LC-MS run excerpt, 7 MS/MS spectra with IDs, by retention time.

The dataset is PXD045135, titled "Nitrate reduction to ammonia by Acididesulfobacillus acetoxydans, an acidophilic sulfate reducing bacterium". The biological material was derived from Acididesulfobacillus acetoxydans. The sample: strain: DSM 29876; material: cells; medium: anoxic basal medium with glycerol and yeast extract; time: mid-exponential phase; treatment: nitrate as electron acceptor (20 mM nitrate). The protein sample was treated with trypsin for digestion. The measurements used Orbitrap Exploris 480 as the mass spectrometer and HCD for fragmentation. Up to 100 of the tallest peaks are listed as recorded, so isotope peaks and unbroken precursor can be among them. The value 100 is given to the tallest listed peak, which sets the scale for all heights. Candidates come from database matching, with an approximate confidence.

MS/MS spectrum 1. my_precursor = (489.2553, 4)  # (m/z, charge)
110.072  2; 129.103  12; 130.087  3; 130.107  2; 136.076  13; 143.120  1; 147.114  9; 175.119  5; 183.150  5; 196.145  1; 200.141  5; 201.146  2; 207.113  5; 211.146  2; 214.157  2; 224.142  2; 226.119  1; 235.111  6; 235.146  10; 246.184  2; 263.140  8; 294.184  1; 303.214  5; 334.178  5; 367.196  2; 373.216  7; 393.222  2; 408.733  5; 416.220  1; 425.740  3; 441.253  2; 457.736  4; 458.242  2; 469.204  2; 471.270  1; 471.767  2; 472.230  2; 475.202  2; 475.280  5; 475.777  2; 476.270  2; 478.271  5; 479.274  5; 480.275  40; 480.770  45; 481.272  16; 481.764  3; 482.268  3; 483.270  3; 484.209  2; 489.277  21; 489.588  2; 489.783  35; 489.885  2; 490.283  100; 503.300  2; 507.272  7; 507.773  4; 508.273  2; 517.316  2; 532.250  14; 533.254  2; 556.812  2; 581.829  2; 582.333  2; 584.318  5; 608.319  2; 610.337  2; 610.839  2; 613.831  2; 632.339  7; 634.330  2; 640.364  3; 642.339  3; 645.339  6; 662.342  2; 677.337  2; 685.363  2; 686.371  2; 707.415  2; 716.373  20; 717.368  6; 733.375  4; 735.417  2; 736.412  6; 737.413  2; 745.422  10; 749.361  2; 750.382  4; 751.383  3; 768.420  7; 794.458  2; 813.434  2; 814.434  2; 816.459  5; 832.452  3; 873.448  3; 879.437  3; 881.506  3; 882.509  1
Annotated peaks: 175.119 = y1, 393.222 = y6^2, 457.736 = y7^2, 507.272 = y8^2, 556.812 = y9^2, 613.831 = y10^2, 642.339 = y11^2, 416.220 = b4, 425.740 = y7-64^2, 581.829 = y10-64^2, 610.337 = y11-64^2, 110.072 = imm. H, 507.773 = y8^2+i, 508.273 = y8^2+2i, 582.333 = y10-64^2+i, 610.839 = y11-64^2+i
What it could be:
1) TKGEPGTGNVVEAVRHM(+15.99)R - probable, 90%
Calculated monoisotopic mass: 1952.9850 Da
Precursor error: +3.6 ppm
Explained intensity: 7%

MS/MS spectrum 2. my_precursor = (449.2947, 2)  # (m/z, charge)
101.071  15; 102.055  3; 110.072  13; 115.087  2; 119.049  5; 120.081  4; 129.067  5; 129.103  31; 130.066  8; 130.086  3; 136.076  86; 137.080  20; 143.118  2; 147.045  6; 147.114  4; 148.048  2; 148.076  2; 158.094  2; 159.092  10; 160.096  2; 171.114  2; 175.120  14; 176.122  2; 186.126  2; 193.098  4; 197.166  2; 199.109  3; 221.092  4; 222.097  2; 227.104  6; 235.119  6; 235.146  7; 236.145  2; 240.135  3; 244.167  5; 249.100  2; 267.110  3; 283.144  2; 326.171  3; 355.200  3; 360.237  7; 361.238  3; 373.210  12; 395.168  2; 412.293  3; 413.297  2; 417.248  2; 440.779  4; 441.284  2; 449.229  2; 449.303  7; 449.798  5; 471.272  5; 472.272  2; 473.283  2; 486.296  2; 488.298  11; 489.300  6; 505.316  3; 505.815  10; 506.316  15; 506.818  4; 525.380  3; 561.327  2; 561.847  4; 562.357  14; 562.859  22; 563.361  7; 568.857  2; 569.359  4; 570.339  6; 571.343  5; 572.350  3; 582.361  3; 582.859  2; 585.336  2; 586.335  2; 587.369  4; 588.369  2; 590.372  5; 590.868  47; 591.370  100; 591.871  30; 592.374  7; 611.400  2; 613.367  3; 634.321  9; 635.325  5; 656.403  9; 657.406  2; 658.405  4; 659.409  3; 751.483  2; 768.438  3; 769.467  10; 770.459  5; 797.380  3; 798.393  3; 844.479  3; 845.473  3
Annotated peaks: 147.114 = y1, 373.210 = y3, 486.296 = y4, 656.403 = y6, 412.293 = b4, 525.380 = b5, 751.483 = b7, 129.103 = y1-18, 130.086 = y1-17, 355.200 = y3-18, 582.361 = y5-17, 440.779 = p-17^2, 102.055 = imm. E, 441.284 = p-17^2+i, 657.406 = y6+i
What it could be:
1) KLGLLPEK - probable, 90%
Calculated monoisotopic mass: 896.5695 Da
Precursor error: +5.9 ppm
Explained intensity: 11%
Looks chimeric with: GAEHPHLAQKPEVWAVQGKR/5 at m/z 448.45, with 129.067 = b2, 175.120 = y1, 360.237 = y3, 395.168 = b4, 488.298 = y4, 587.369 = y5, 658.405 = y6

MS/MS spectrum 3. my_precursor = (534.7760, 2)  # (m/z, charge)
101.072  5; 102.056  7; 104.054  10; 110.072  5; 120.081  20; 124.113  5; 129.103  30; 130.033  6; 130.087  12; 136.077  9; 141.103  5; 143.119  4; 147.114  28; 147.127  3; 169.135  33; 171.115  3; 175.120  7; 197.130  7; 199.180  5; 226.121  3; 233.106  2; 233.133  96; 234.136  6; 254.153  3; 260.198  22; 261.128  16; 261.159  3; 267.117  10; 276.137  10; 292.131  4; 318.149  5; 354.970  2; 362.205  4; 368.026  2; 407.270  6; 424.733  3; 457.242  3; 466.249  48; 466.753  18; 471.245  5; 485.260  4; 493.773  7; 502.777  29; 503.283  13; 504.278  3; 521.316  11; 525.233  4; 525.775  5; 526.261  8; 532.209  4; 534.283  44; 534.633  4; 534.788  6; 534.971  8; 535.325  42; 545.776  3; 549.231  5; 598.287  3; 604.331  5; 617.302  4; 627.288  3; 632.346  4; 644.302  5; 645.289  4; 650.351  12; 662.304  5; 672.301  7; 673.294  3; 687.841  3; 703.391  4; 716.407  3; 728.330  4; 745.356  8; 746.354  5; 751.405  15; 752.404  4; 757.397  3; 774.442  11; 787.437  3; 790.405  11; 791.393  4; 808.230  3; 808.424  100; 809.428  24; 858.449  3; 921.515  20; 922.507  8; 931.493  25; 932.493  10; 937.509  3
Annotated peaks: 147.114 = y1, 260.198 = y2, 407.270 = y3, 521.316 = y4, 261.159 = y4^2, 650.351 = y5, 751.405 = y6, 808.424 = y7, 921.515 = y8, 261.128 = b2, 318.149 = b3, 129.103 = y1-18, 130.087 = y1-17, 504.278 = y4-17, 632.346 = y5-18, 790.405 = y7-18, 791.393 = y7-17, 197.130 = b2-64, 254.153 = b3-64, 598.287 = b6-64, 745.356 = b7-64, 233.133 = a2, 502.777 = p-64^2, 525.775 = p-18^2, 526.261 = p-17^2, 143.119 = internal LG-28, 171.115 = internal LG, 102.056 = imm. E, 104.054 = imm. M, 120.081 = imm. F, 234.136 = a2+i, 503.283 = p-64^2+i, 746.354 = b7-64+i, 752.404 = y6+i, 809.428 = y7+i
What it could be:
1) M(+15.99)LGTENFLK - confident, 99%
Calculated monoisotopic mass: 1067.5321 Da
Precursor error: +5.0 ppm
Explained intensity: 55%
Looks chimeric with: MYAVIETGGK/2 at m/z 534.78, with 362.205 = y4, 604.331 = y6, 774.442 = y8, 937.509 = y9

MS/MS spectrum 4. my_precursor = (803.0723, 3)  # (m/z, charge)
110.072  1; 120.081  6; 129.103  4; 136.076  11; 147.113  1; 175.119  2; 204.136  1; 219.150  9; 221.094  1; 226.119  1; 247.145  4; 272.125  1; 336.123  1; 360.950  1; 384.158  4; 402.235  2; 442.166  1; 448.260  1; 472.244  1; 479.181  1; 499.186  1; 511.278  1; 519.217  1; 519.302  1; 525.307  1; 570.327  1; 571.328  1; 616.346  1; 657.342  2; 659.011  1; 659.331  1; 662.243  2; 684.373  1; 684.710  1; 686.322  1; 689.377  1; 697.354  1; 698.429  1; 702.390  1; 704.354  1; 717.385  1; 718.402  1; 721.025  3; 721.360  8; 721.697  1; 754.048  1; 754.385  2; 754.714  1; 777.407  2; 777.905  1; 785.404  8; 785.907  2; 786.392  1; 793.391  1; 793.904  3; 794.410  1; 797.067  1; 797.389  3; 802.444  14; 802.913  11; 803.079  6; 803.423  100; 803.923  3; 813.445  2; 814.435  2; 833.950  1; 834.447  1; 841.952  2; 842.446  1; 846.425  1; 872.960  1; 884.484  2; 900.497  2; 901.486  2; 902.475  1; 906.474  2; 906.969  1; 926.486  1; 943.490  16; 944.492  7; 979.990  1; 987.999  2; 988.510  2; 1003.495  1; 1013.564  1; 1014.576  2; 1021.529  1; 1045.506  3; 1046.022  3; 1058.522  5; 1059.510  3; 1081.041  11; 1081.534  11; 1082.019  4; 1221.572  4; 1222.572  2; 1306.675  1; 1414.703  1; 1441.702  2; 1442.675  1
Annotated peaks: 147.113 = y1, 204.136 = y2, 402.235 = y4, 570.327 = y6, 698.429 = y7, 884.484 = y9, 1021.529 = y10, 511.278 = y10^2, 1441.702 = y14, 721.360 = y14^2, 785.404 = y15^2, 841.952 = y16^2, 906.474 = y17^2, 987.999 = y18^2, 1045.506 = y19^2, 1081.041 = y20^2, 721.025 = y20^3, 754.048 = y21^3, 247.145 = b2, 1003.495 = b18^2, 129.103 = y1-18, 219.150 = a2, 797.067 = p-18^3, 797.389 = p-17^3, 479.181 = internal ADYE, 110.072 = imm. H, 120.081 = imm. F, 136.076 = imm. Y, 571.328 = y6+i, 754.385 = y21^3+i, 754.714 = y21^3+2i, 785.907 = y15^2+i, 842.446 = y16^2+i, 906.969 = y17^2+i, 1081.534 = y20^2+i
What it could be:
1) FVADYEIKFGESHGEKPAPTGK - confident, 99%
Calculated monoisotopic mass: 2406.1856 Da
Precursor error: +3.9 ppm
Explained intensity: 31%
Looks chimeric with: YGYYDPETVENVR/2 at m/z 802.87, with 175.119 = y1, 221.094 = b2, 384.158 = b3, 616.346 = y5, 943.490 = y8, 1058.522 = y9, 1221.572 = y10

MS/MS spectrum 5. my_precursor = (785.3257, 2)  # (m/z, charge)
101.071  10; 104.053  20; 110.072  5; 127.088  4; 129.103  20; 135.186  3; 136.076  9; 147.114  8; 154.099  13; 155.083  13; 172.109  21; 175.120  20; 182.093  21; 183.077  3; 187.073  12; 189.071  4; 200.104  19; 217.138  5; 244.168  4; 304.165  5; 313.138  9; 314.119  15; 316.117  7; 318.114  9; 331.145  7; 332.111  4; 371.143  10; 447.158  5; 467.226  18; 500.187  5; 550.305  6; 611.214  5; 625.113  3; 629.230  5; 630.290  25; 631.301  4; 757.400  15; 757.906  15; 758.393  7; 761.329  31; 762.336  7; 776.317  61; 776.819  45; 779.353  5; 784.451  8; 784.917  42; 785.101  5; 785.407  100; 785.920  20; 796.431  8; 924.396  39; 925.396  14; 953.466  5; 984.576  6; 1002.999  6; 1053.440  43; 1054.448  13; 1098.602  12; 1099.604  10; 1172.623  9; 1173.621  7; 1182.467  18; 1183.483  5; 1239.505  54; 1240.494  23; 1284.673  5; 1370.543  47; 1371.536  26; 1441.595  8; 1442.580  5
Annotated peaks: 175.120 = y1, 304.165 = y2, 467.226 = y3, 630.290 = y4, 761.329 = y5, 924.396 = y6, 1053.440 = y7, 1239.505 = y9, 1370.543 = y10, 1441.595 = y11, 200.104 = b2, 331.145 = b3, 182.093 = b2-18, 183.077 = b2-17, 313.138 = b3-18, 314.119 = b3-17, 371.143 = b4-17, 500.187 = b5-17, 629.230 = b6-17, 101.071 = a1, 172.109 = a2, 776.317 = p-18^2, 187.073 = internal GE, 189.071 = internal MG, 316.117 = internal GEE, 318.114 = internal MGE, 447.158 = internal MGEE, 104.053 = imm. M, 136.076 = imm. Y, 762.336 = y5+i, 776.819 = p-18^2+i, 925.396 = y6+i, 1054.448 = y7+i, 1371.536 = y10+i
What it could be:
1) QAMGEEYMYYER - confident, 99%
Calculated monoisotopic mass: 1568.6276 Da
Precursor error: +5.9 ppm
Explained intensity: 60%

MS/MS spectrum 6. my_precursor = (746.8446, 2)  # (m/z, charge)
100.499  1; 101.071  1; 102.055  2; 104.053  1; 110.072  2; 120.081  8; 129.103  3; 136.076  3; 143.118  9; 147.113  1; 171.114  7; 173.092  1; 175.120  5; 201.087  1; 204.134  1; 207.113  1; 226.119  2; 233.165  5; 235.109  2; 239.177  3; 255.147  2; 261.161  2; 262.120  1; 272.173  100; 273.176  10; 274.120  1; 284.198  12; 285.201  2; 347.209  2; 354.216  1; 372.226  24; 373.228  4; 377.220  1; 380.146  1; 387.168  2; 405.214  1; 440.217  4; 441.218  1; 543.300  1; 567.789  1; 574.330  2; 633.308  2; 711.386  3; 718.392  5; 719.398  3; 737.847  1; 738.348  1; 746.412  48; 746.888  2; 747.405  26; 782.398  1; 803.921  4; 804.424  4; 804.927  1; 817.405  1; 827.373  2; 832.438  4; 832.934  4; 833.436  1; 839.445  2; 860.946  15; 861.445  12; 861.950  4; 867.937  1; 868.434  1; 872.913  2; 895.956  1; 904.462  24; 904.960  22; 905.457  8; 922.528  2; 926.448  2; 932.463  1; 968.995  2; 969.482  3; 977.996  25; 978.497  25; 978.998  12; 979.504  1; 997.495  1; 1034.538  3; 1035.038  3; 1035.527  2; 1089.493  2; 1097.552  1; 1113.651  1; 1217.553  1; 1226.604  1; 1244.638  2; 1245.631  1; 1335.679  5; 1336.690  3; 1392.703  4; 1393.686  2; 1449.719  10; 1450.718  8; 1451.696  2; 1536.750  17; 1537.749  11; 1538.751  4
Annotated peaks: 147.113 = y1, 827.373 = y6, 1089.493 = y8, 1217.553 = y9, 129.103 = y1-18, 387.168 = b3-17, 101.071 = a1, 737.847 = p-18^2, 102.055 = imm. E, 104.053 = imm. M, 120.081 = imm. F, 136.076 = imm. Y, 738.348 = p-18^2+i
What it could be:
1) QFQYVEQEYMK - probable, 90%
Calculated monoisotopic mass: 1491.6704 Da
Precursor error: +2.8 ppm
Explained intensity: 5%

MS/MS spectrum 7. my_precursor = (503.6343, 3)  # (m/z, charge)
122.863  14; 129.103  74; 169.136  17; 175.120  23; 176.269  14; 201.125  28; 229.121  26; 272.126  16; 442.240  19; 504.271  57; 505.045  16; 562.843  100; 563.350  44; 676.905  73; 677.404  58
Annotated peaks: 175.120 = y1, 562.843 = y9^2, 676.905 = y11^2, 272.126 = b3, 129.103 = a2, 677.404 = y11^2+i
What it could be:
1) GVDLPVIIEELRR - probable, 90%
Calculated monoisotopic mass: 1507.8722 Da
Precursor error: +5.9 ppm
Explained intensity: 59%